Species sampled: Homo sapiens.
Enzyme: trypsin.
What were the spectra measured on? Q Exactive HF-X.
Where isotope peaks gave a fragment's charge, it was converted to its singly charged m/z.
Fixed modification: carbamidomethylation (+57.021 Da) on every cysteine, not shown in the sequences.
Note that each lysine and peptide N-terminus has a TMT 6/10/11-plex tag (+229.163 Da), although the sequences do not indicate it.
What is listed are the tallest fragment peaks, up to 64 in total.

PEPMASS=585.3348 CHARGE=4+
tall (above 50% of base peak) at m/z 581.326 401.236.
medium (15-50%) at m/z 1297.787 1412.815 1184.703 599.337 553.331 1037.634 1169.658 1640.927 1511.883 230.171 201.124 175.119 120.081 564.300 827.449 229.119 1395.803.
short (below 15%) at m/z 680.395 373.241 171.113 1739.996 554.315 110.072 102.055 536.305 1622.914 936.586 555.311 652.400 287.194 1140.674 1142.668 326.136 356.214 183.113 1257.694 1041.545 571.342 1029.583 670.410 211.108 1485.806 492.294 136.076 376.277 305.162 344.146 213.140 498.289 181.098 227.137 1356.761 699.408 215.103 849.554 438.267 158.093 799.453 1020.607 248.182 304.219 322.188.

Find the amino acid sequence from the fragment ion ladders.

Precursor (4+) at m/z 585.3348: neutral mass 2337.310 Da.

y ladder (C-terminus first), start = water + proton (19.018):
y1 175.119: +156.101 = R
y2 322.188: +147.069 = F
y4 492.294: +170.106 = a gap that could be A + V, or G + L/I
y5 849.554: +357.260 = K(+229.16)
y6 936.586: +87.032 = S
y7 1037.634: +101.048 = T
y8 1184.703: +147.069 = F
y9 1297.787: +113.084 = L/I
y10 1412.815: +115.028 = D
y11 1511.883: +99.068 = V
y12 1640.927: +129.044 = E
y13 1739.996: +99.069 = V
From the last y ion to the intact peptide (MH+): 598.32 = a stretch of undetermined residues

b ladder from the N-terminus, baseline proton = 1.007:
b1 287.194: +286.187 = G with the terminal +229.16
b2 401.236: +114.042 = N
b3 498.289: +97.053 = P
b4 599.337: +101.048 = T
b6 827.449: +228.112 = a gap that could be D + L/I, or E + V, or M + P
b8 1041.545: +214.096 = a gap that could be D + V

These singly charged ions give only part of the sequence: GNPTVEVDLFTSK(170.106 Da)FR. Any L could be I.

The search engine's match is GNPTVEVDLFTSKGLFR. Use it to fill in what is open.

GL accounts for the 170.106 gap (calc. 170.106).
Total: 2337.310 Da calculated, 2337.310 Da from the precursor.

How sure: 0.99
Explained peaks: [(102.055, "imm. E"), (120.081, "imm. F"), (158.093, "y(1)-NH3"), (171.113, "int GL"), (175.119, "y(1)"), (183.113, "int TV-H2O"), (201.124, "int TV"), (211.108, "int VE-H2O"), (215.103, "int VD"), (229.119, "int VE"), (230.171, "whole tag"), (287.194, "b(1)"), (305.162, "y(2)-NH3"), (322.188, "y(2)"), (326.136, "int EVD-H2O"), (344.146, "int EVD"), (373.241, "a(2)"), (401.236, "b(2)"), (492.294, "y(4)"), (498.289, "b(3)"), (571.342, "a(4)"), (581.326, "b(4)-H2O"), (599.337, "b(4)"), (680.395, "b(5)-H2O"), (799.453, "a(6)"), (827.449, "b(6)"), (849.554, "y(5)"), (936.586, "y(6)"), (1020.607, "y(7)-NH3"), (1037.634, "y(7)"), (1041.545, "b(8)"), (1169.658, "parent²⁺"), (1184.703, "y(8)"), (1297.787, "y(9)"), (1412.815, "y(10)"), (1511.883, "y(11)"), (1622.914, "y(12)-H2O"), (1640.927, "y(12)"), (1739.996, "y(13)")]